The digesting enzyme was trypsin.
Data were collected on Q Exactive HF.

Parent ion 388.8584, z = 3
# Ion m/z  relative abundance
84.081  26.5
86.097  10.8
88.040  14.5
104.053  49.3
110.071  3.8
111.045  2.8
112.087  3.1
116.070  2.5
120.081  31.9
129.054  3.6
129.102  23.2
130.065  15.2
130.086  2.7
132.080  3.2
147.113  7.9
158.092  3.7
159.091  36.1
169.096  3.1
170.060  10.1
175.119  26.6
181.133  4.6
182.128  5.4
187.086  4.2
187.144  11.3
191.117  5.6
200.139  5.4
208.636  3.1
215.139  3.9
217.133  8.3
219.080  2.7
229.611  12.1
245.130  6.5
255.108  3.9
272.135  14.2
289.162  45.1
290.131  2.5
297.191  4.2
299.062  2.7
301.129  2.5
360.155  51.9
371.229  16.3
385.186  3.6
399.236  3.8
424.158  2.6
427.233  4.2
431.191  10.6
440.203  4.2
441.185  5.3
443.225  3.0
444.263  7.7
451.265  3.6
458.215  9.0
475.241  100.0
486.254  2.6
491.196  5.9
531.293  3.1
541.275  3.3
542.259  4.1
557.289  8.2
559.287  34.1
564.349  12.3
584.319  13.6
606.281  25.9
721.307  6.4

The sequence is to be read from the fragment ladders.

The precursor at m/z 388.8584, charge 3+, has a neutral mass of 1163.553 Da.

y ladder (C-terminus first), start = water + proton (19.018):
y1 175.119: +156.101 = R
y2 289.162: +114.043 = N
y3 475.241: +186.079 = W
y4 606.281: +131.040 = M
y5 721.307: +115.026 = D
From: last y ion; to: whole peptide (MH+); difference: 443.25 = an unresolved gap

For the b series, read from the N-terminus and start from a proton (1.007):
b2 200.139: +199.132 = a mass that would fit A + K
b3 297.191: +97.052 = P
b4 444.263: +147.072 = F
b5 559.287: +115.024 = D

So far the sequence reads [gap 199.132]PFDMWNR, with masses in place of the unread parts.

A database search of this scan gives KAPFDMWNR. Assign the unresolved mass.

199.132 = KA (calculated 199.132)
Calculated mass 1163.555 Da; observed 1163.553 Da.

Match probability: 0.99
Ions assigned:
- 175.119: y1
- 289.162: y2
- 475.241: y3
- 606.281: y4
- 721.307: y5
- 290.131: y6(3+)
- 200.139: b2
- 297.191: b3
- 444.263: b4
- 559.287: b5
- 158.092: y1-17
- 272.135: y2-17
- 458.215: y3-17
- 229.611: y3-17(2+)
- 182.128: b2-18
- 427.233: b4-17
- 541.275: b5-18
- 542.259: b5-17
- 531.293: a5
- 169.096: int(AP)
- 217.133: int(PF-28)
- 245.130: int(PF)
- 301.129: int(WN)
- 360.155: int(PFD)
- 431.191: int(APFD)
- 491.196: int(PFDM)
- 84.081: Imm-K-17
- 88.040: Imm-D
- 104.053: Imm-M
- 112.087: Imm-R-17
- 120.081: Imm-F
- 159.091: Imm-W